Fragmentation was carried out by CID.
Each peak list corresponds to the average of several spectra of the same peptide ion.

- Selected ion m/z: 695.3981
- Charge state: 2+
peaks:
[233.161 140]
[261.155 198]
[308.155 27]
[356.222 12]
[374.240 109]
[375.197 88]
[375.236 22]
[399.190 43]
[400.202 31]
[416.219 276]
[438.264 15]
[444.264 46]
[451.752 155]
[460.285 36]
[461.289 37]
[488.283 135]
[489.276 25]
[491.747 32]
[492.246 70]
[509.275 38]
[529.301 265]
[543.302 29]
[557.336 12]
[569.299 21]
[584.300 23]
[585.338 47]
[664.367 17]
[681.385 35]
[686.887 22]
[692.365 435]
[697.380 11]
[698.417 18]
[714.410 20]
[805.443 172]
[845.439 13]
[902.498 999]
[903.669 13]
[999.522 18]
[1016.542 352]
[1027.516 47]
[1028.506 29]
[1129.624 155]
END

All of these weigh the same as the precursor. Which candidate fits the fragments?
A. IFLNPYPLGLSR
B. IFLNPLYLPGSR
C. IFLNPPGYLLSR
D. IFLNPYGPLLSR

Final answer: B, IFLNPLYLPGSR. The counts of b and y ions that match are 11 for A, 13 for B, 10 for C and 10 for D.

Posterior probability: 99%
Matched peaks:
mz,ion
233.161,a2
261.155,b2
356.222,b3-H2O
374.240,b3
375.197,FLN internal
399.190,y4-NH3
416.219,y4
438.264,LNPL internal
451.752,y8++
460.285,a4
488.283,b4
529.301,y5
557.336,a5
585.338,b5
681.385,b6-NH3
686.887,p-NH3++
692.365,y6
698.417,b6
805.443,y7
902.498,y8
999.522,y9-NH3
1016.542,y9
1129.624,y10